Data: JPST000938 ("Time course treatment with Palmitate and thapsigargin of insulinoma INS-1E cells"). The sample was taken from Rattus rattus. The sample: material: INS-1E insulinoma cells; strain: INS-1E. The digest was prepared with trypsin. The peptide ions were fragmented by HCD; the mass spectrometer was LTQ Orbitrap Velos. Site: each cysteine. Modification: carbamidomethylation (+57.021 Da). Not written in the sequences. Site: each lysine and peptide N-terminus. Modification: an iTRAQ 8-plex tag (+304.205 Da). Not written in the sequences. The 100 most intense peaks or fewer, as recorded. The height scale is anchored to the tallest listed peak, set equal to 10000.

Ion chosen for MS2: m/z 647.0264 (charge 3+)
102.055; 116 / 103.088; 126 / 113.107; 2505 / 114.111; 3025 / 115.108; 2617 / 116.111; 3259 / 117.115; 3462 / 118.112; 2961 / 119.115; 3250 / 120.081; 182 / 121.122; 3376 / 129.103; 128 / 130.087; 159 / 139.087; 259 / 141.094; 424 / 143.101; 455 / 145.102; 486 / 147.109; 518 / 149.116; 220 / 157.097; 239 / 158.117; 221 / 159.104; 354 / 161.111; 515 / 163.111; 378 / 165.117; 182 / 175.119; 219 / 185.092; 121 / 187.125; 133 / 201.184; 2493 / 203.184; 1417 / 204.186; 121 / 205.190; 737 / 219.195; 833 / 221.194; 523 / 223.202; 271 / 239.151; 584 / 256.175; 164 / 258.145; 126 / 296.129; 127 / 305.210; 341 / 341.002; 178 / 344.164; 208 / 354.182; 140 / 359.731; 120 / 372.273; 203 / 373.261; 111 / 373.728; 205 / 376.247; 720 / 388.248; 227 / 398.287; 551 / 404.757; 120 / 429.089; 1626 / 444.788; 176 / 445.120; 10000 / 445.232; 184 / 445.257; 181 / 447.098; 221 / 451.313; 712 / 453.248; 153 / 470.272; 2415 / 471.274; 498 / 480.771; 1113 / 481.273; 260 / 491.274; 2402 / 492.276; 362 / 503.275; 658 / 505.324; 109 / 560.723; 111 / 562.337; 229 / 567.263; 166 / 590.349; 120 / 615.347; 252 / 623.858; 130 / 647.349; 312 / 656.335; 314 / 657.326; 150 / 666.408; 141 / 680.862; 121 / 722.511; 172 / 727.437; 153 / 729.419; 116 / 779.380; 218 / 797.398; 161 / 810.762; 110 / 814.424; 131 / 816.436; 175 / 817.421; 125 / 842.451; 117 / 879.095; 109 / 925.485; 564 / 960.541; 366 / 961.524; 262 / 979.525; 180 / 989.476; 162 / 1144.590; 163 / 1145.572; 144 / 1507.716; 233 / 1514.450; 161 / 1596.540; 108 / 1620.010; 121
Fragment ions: {"102.055": "immonium E", "113.107": "reporter", "114.111": "reporter", "115.108": "reporter", "116.111": "reporter", "117.115": "reporter", "118.112": "reporter", "119.115": "reporter", "121.122": "reporter", "305.210": "whole tag", "373.728": "b(4)^2", "376.247": "b(1)", "451.313": "y(1)", "480.771": "b(6)^2", "481.273": "b(6)^2 M+1", "491.274": "b(2)", "492.276": "b(2) M+1", "562.337": "a(3)", "590.349": "b(3)", "666.408": "y(3)", "680.862": "b(10)^2", "729.419": "b(4)-NH3", "960.541": "b(6)", "961.524": "y(6)-H2O", "979.525": "y(6)", "1144.590": "b(8)"}
ID: ADVRVDPSESQK
Probability: 99%
Alternative assignments: none in contention
Modified residues: only the fixed ones; Intensity explained: 48%; Bonds covered: 9 of 11; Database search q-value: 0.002; Precursor neutral mass: 1938.057 Da; Order not shown by the fragments: V5-D6, P7-S8